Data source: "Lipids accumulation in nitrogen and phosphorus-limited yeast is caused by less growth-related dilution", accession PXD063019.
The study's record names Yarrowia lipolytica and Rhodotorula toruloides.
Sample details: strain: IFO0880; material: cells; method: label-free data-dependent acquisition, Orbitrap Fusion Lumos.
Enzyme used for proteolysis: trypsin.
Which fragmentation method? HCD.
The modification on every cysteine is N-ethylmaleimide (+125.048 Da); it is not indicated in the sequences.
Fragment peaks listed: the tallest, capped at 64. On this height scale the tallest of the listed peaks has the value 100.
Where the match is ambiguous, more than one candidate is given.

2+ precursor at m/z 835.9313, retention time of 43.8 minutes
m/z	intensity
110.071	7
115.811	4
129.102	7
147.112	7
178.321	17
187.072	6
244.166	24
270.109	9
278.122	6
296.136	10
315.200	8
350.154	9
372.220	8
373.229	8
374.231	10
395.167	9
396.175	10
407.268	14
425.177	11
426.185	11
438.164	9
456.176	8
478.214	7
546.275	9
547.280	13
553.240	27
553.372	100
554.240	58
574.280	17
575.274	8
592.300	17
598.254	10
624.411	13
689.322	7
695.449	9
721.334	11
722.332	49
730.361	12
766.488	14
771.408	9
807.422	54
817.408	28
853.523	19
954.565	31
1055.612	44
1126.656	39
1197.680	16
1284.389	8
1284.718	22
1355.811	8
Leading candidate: EGEASAATTSAAAPPLVK [very strong, 99%]
Mods: none | Chemical formula: C71H119N19O27 | Error: -2.5 ppm | Intensity explained: 43% | Bonds covered: 13 of 17 | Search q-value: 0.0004 | Species: Rhodotorula toruloides | Observed mass: 1669.848 Da | Stretches of unproven order: E3-A4, P14-V17
Peak annotations:
110.071	7	?
115.811	4	?
129.102	7	y1-H2O
147.112	7	y1
178.321	17	?
187.072	6	b2
244.166	24	?
270.109	9	?
278.122	6	?
296.136	10	?
315.200	8	?
350.154	9	?
372.220	8	?
373.229	8	?
374.231	10	?
395.167	9	?
396.175	10	?
407.268	14	int PPLV
425.177	11	?
426.185	11	?
438.164	9	?
456.176	8	b5-H2O
478.214	7	?
546.275	9	?
547.280	13	?
553.240	27	?
553.372	100	y5
554.240	58	?
574.280	17	?
575.274	8	?
592.300	17	?
598.254	10	b7-H2O
624.411	13	y6
689.322	7	?
695.449	9	y7
721.334	11	?
722.332	49	?
730.361	12	?
766.488	14	y8
771.408	9	y17++
807.422	54	?
817.408	28	?
853.523	19	y9
954.565	31	y10
1055.612	44	y11
1126.656	39	y12
1197.680	16	y13
1284.389	8	?
1284.718	22	y14
1355.811	8	?